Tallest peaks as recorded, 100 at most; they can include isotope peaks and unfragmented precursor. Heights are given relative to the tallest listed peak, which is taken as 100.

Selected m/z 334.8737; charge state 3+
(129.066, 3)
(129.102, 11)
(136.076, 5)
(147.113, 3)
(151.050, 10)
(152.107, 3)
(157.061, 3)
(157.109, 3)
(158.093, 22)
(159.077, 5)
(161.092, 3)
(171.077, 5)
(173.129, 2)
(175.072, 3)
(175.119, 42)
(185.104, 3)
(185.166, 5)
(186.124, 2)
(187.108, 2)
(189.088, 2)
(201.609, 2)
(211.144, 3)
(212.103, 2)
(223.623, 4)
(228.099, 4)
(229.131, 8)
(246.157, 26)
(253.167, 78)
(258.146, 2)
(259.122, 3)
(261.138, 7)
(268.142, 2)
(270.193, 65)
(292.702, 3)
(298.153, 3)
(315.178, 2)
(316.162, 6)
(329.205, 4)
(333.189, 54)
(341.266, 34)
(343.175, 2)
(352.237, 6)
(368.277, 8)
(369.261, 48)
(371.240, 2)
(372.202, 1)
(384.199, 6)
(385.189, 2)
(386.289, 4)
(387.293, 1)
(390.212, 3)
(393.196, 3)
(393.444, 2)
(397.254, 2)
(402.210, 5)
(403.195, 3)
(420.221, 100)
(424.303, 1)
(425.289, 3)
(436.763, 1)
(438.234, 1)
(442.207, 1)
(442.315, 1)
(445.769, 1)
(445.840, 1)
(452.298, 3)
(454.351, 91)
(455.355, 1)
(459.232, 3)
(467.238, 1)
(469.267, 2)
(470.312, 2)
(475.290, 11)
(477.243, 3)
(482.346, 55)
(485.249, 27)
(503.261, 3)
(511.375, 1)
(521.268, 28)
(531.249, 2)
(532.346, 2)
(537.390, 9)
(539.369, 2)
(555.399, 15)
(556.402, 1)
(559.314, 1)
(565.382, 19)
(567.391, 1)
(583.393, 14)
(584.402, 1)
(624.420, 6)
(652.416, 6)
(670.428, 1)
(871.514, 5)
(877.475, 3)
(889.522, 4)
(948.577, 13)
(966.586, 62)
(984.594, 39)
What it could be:
1. RIIVTSWK (85%)
2. RIVITSWK (10%)
The peaks leave doubt about the order of one residue pair.
Modifications: none
Chemical formula: C47H79N13O11
Monoisotopic mass: 1001.6022 Da
Matched intensity: 53%
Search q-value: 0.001
Neutral mass: 1001.599 Da
Order not shown by the fragments: R1-I2, I3-V4
Peak assignments for the first candidate:
* 147.113 = y1+
* 333.189 = y2+
* 420.221 = y3+
* 521.268 = y4+
* 261.138 = y4++
* 270.193 = b2+
* 482.346 = b4+
* 583.393 = b5+
* 670.428 = b6+
* 129.102 = y1-H2O+
* 316.162 = y2-NH3+
* 402.210 = y3-H2O+
* 403.195 = y3-NH3+
* 201.609 = y3-H2O++
* 503.261 = y4-H2O+
* 253.167 = b2-NH3+
* 565.382 = b5-H2O+
* 652.416 = b6-H2O+
* 454.351 = a4+
* 555.399 = a5+
* 329.205 = precursor-NH3+++
* 161.092 = internal TS-CO
* 171.077 = internal TS-H2O
* 189.088 = internal TS
* 455.355 = a4+ iso1
* 556.402 = a5+ iso1

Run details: Proteins were digested with trypsin. The data come from Q Exactive.